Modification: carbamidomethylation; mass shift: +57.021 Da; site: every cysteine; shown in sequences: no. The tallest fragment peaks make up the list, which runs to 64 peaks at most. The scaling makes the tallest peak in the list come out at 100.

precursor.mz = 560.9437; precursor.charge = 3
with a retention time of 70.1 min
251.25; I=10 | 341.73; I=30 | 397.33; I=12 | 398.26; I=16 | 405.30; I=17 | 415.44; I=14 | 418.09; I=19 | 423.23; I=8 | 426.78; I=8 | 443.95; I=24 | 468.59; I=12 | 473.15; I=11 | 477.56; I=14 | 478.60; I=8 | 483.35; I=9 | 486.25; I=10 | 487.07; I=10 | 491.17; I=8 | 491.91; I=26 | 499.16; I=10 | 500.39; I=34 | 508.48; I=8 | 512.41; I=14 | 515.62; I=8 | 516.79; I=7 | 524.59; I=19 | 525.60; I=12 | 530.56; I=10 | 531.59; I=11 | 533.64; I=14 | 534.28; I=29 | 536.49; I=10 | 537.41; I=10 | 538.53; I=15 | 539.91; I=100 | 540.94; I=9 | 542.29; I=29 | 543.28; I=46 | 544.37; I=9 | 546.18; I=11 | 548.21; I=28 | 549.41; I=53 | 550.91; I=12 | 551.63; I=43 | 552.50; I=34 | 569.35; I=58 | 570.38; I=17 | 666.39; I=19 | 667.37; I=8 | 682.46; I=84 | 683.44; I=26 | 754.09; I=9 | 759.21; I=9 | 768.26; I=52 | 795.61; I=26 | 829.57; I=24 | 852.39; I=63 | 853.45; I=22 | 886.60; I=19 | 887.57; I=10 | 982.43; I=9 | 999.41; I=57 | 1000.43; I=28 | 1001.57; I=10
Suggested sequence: RTM(+15.99)FNEGFLGDLHK (confidence 99%)
Formula: C74H113N21O22S
Monoisotopic mass: 1679.8090 Da
Precursor mass error: +0.2 ppm
Share of listed intensity explained: 52%
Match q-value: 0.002
Source protein: Glutamine--tRNA ligase (GLN4, P13188)
Location: 216-229
Species: Saccharomyces cerevisiae
Observed mass: 1679.809 Da
Stretches of unproven order: R1-M3, F4-N5, L12-H13
Labelled peaks: y6 2+ 341.73; y3 397.33; b6 2+ 398.26; b3 405.30; y7 2+ 415.44; b7 2+ 426.78; y8 2+ 443.95; b8-H2O 2+ 491.17; b8 2+ 500.39; y9 2+ 508.48; y4 512.41; b4-H2O 534.28; y5 569.35; y5 isotope 570.38; b5 666.39; b5 isotope 667.37; y6 682.46; y6 isotope 683.44; b13 2+ 768.26; b6 795.61; y7 829.57; b7 852.39; b7 isotope 853.45; y8 886.60; y8 isotope 887.57; b8 999.41; b8 isotope 1000.43

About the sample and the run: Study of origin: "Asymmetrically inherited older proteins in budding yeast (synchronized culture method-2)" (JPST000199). The sample material stems from Saccharomyces cerevisiae. The sample: run type: fraction series; material: mother cells; time: one synchronized cell cycle from virgin G1 cells; fraction: 16. The proteins were cleaved with trypsin. For these measurements the instrument was LTQ Orbitrap. Low-resolution MS/MS; allow 0.5 m/z on fragment masses.